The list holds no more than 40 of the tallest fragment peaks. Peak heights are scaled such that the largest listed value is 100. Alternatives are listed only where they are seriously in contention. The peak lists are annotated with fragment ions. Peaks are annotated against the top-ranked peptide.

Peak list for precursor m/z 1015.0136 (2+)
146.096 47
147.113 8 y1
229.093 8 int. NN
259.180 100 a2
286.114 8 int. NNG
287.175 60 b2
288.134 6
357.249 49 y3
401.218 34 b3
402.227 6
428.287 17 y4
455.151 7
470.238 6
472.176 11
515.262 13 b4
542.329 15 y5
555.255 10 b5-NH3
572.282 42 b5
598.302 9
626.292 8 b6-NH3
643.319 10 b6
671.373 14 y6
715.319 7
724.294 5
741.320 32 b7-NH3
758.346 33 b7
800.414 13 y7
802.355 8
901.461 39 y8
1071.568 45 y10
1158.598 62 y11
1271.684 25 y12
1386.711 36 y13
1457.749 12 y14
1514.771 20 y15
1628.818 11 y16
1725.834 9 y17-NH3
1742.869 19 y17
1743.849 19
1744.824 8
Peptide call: [Delta:H(2)C(2)]-IFNNGADLSGITEENAPLK - 0.40
Measured neutral mass: 2028.013 Da

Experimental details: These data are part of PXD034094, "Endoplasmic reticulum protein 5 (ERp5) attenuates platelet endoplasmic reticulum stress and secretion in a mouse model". Source organism: Mus musculus. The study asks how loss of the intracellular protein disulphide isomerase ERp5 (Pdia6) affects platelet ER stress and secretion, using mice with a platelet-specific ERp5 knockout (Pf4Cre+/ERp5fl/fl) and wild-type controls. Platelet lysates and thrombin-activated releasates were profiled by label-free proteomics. The sample: genotype: wild type; material: platelet releasate; treatment: thrombin 0.5 U/ml; time: 5 min; sex: male. Digestion protease: trypsin. For these measurements the instrument was Q Exactive HF and fragmentation was done by HCD.